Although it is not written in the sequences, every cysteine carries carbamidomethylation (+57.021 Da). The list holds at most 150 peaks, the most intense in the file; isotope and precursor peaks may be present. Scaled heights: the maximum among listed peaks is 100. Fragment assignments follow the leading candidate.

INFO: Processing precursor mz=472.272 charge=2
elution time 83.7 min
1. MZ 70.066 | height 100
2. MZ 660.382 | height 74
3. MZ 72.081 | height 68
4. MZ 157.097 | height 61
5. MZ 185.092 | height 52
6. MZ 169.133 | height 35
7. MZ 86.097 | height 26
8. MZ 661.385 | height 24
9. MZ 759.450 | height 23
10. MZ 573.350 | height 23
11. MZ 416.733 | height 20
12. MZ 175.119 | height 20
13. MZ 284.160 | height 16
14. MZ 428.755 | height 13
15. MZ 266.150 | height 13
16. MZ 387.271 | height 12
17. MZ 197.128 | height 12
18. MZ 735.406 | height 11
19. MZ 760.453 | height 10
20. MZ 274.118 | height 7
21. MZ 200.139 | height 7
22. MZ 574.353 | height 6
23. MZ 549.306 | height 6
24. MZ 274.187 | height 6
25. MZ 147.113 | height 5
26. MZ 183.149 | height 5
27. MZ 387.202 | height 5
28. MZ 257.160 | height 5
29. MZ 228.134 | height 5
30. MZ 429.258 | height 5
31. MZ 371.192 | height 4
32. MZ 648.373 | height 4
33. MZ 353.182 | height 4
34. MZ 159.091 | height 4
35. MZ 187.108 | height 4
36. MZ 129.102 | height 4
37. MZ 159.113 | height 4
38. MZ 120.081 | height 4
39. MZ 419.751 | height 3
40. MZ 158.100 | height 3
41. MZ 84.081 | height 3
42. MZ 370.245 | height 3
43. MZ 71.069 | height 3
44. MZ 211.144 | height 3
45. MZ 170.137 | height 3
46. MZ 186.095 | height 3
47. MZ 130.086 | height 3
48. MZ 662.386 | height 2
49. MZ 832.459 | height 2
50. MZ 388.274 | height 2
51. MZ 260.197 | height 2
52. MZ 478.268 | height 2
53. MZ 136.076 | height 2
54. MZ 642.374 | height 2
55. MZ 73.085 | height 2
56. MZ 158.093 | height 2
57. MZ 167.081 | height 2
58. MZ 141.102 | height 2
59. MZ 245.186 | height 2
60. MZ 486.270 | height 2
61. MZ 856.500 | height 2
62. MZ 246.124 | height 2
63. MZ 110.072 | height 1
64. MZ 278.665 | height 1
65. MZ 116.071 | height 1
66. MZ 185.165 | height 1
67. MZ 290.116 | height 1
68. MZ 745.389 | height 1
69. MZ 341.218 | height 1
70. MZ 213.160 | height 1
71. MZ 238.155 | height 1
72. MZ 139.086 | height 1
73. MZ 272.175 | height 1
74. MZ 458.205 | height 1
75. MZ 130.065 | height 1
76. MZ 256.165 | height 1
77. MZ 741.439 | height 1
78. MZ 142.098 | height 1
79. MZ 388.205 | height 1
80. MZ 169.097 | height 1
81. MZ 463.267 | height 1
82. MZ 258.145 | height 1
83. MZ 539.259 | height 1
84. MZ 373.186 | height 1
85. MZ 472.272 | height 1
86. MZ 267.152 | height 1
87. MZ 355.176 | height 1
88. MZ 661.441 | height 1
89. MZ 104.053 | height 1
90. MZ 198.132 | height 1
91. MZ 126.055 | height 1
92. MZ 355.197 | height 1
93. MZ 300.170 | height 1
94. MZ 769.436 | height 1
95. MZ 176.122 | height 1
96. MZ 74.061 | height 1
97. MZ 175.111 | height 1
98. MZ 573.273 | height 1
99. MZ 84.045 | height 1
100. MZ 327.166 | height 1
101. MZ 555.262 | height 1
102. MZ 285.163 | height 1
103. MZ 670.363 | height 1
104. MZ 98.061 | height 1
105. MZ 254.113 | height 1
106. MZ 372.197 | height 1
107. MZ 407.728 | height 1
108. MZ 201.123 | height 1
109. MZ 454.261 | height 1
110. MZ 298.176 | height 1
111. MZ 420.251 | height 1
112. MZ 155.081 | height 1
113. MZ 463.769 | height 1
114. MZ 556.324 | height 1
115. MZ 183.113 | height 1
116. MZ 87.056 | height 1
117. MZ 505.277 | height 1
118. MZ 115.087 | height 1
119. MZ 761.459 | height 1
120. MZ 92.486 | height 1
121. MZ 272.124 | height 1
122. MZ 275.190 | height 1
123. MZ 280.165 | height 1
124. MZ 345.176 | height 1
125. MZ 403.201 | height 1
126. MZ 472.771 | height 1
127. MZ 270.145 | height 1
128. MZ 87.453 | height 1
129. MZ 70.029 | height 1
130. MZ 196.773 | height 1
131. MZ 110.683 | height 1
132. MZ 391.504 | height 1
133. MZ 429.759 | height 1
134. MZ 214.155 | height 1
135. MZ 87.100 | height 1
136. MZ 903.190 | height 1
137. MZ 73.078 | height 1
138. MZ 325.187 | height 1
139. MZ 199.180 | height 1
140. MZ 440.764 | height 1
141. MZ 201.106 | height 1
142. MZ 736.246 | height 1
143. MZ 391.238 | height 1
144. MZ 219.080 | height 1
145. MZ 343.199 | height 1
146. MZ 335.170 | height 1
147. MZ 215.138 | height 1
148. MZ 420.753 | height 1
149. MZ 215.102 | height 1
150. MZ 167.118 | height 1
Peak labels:
m/z 175.12: y1+ +R
m/z 274.19: y2+ +V
m/z 387.27: y3+ +L
m/z 573.35: y4+ +W
m/z 660.38: y5+ +S
m/z 759.45: y6+ +V
m/z 856.50: y7+ +P
m/z 428.76: y7++
m/z 185.09: b2+ +SP
m/z 284.16: b3+ +V
m/z 371.19: b4+ +S
m/z 158.09: y1-NH3+
m/z 257.16: y2-NH3+
m/z 370.25: y3-NH3+
m/z 556.32: y4-NH3+
m/z 278.67: y4-NH3++
m/z 642.37: y5-H2O+
m/z 741.44: y6-H2O+
m/z 419.75: y7-H2O++
m/z 167.08: b2-H2O+
m/z 266.15: b3-H2O+
m/z 353.18: b4-H2O+
m/z 539.26: b5-H2O+
m/z 157.10: a2+
m/z 256.17: a3+
m/z 343.20: a4+
m/z 463.27: parent-H2O++
m/z 472.27: parent++
m/z 159.11: internal-VS-CO
m/z 169.10: internal-VS-H2O
m/z 169.13: internal-PV-CO
m/z 185.17: internal-LV-CO
m/z 187.11: internal-VS
m/z 197.13: internal-PV
m/z 213.16: internal-LV
m/z 246.12: internal-SW-CO
m/z 272.18: internal-WL-CO
m/z 274.12: internal-SW
m/z 300.17: internal-WL
m/z 355.18: internal-VSW-H2O
m/z 373.19: internal-VSW
m/z 387.20: internal-SWL
m/z 486.27: internal-VSWL
m/z 70.07: imm P
m/z 72.08: imm V
m/z 86.10: imm L/I
m/z 159.09: imm W
m/z 71.07: imm P isotope
m/z 73.09: imm V isotope
m/z 87.10: imm L/I isotope
m/z 158.10: a2+ isotope
m/z 170.14: internal-PV-CO isotope
m/z 176.12: y1+ isotope
m/z 186.10: b2+ isotope
m/z 198.13: internal-PV isotope
m/z 267.15: b3-H2O+ isotope
m/z 275.19: y2+ isotope
m/z 285.16: b3+ isotope
m/z 372.20: b4+ isotope
m/z 388.21: internal-SWL isotope
m/z 388.27: y3+ isotope
m/z 420.25: y7-H2O++ isotope
m/z 420.75: y7-H2O++ 2nd isotope
m/z 429.26: y7++ isotope
m/z 429.76: y7++ 2nd isotope
m/z 463.77: parent-H2O++ isotope
m/z 472.77: parent++ isotope
m/z 574.35: y4+ isotope
m/z 661.39: y5+ isotope
m/z 662.39: y5+ 2nd isotope
m/z 760.45: y6+ isotope
m/z 761.46: y6+ 2nd isotope
Leading candidate: SPVSWLVR 0.99
Modified residues: none | Molecular formula: C44H70N12O11 | Calculated mass: 942.5287 Da | Bonds covered: 7 of 7 | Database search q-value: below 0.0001 | Observed mass: 942.529 Da | Residues the ladder does not order: none

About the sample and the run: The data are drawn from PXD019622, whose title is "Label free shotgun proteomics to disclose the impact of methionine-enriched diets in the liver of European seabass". Origin (species): Dicentrarchus labrax. Experimental condition: material: liver; time: 85 days of feeding. Digest: trypsin. Measurements were performed with Q Exactive as the instrument.